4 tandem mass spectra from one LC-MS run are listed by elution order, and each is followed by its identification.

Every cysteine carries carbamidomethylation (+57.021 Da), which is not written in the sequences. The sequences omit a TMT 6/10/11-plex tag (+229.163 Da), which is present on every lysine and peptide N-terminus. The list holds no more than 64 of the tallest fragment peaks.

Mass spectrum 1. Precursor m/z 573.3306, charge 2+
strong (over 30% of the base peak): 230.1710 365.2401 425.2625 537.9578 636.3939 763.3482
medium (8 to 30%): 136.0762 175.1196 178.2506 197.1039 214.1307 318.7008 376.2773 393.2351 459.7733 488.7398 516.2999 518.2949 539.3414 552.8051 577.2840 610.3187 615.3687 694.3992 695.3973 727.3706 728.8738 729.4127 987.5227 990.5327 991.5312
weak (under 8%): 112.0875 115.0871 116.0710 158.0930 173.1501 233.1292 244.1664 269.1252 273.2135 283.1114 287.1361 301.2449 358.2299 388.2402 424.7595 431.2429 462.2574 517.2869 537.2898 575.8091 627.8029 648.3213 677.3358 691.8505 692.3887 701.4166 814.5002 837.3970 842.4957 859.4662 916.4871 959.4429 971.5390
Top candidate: GTQVNLER [0.90]
Formula: C45[13C]4H85N14[15N]O16 | Matched intensity: 21% | Source protein: Riboflavin synthase (Dhaf_2809, B8FXB4) | Residues: 78-85
Explained peaks:
whole tag	230.1710
y1	175.1196
b3	516.2999
b5	729.4127
b4	615.3687
b2	388.2402
b7	971.5390
b6	842.4957
a6	814.5002
y7	859.4662
a5	701.4166
y1-NH3	158.0930
y2-NH3	287.1361
R-NH3 immonium	112.0875

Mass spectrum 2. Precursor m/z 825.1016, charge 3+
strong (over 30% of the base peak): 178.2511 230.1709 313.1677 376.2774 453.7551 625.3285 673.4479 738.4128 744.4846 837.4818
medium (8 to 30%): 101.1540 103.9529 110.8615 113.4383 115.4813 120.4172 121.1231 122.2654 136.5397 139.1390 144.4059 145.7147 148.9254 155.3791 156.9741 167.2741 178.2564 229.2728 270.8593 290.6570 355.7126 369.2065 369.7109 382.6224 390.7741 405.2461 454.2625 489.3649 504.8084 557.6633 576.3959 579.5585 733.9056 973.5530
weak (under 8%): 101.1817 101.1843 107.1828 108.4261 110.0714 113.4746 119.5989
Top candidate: SHGNIVSM(+15.99)TGDGVNDAPSLK [0.99]
Formula: C98[13C]8H175N27[15N]2O36S | Matched intensity: 57% | Source protein: P-type Ca(2+) transporter (Dhaf_2380, B8FTH5) | Residues: 603-622
Explained peaks:
y4	673.4479
b4²⁺	313.1677
b4	625.3285
y1	376.2774
whole tag	230.1709
b7-H2O²⁺	453.7551
b6	837.4818
b5	738.4128
y5	744.4846
b5²⁺	369.7109
y3	576.3959
y2	489.3649
y7	973.5530
b2	454.2625
H immonium	110.0714

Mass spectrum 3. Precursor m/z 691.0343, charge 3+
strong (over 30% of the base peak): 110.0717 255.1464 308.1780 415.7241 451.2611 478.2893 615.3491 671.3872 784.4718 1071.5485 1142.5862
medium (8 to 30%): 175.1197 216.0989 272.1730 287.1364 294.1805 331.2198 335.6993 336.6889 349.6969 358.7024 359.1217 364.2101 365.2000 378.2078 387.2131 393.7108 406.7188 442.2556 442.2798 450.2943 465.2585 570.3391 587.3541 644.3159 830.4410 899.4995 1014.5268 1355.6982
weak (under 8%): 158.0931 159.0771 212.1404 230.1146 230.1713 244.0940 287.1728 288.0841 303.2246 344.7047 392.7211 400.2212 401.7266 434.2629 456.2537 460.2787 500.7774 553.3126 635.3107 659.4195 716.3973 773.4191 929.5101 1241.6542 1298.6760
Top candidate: TFHTGGVAGDDITQGLPR [0.99]
Formula: C87[13C]4H144N25[15N]O29 | Matched intensity: 84% | Source protein: DNA-directed RNA polymerase subunit beta' (rpoC, Q250N9) | Residues: 899-916
Explained peaks:
b6²⁺	415.7241
b2	478.2893
y11	1142.5862
y10	1071.5485
H immonium	110.0717
y6	671.3872
y2-NH3	255.1464
b3	615.3491
y7	784.4718
b3²⁺	308.1780
y8	899.4995
b5-H2O²⁺	378.2078
b5²⁺	387.2131
b6-H2O²⁺	406.7188
y2	272.1730
b1	331.2198
b4²⁺	358.7024
y4	442.2798
b6	830.4410
a3	587.3541
b4-H2O²⁺	349.6969
a2	450.2943
b7²⁺	465.2585
y5	570.3391
int(TGG)	216.0989
y9	1014.5268
b11²⁺	644.3159
int(AGDD)	359.1217
int(TQG)	287.1364
y14	1355.6982
y1	175.1197
whole tag	230.1713
b2-H2O	460.2787
b8²⁺	500.7774
int(GDD)	288.0841
b4	716.3973
b7	929.5101
y13	1298.6760
y5-NH3	553.3126
b5	773.4191
int(TQ)	230.1146
int(TG)	159.0771
b11-H2O²⁺	635.3107
int(AGD)	244.0940
a1	303.2246
int(ITQG)	400.2212
y12	1241.6542
b7-H2O²⁺	456.2537
y1-NH3	158.0931

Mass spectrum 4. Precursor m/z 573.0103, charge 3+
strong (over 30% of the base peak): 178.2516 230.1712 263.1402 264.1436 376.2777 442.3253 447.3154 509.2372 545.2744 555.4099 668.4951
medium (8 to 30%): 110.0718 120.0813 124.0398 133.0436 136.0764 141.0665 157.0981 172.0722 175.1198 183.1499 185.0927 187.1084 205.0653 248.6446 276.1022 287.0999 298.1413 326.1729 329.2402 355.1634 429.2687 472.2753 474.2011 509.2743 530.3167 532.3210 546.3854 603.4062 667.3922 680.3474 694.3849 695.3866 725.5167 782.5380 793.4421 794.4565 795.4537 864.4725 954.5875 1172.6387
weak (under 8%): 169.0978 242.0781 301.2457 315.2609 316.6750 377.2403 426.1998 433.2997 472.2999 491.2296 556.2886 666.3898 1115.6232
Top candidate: VLIIGGGDCGVAK [0.99]
Formula: C70[13C]8H135N17[15N]2O21S | Matched intensity: 44% | Source protein: Polyamine aminopropyltransferase (speE, B8FZR1) | Residues: 92-104
Explained peaks:
y2	447.3154
whole tag	230.1712
b3	555.4099
b2	442.3253
y1	376.2777
b4	668.4951
y4	603.4062
b1	329.2402
b5	725.5167
y3	546.3854
b8	954.5875
int(GGGD)	287.0999
b6	782.5380
C(cam) immonium	133.0436
int(GGG)	172.0722
a1	301.2457

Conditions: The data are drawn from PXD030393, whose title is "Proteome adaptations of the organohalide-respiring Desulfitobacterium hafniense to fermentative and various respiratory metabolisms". This sample is of Desulfitobacterium hafniense DCB-2 origin. Experimental condition: strain: DCB-2; material: cells; extract: OFF-Gel peptide fraction; fraction: 03. Cleaved with trypsin. Fragmentation: HCD; instrument: Orbitrap Fusion Lumos.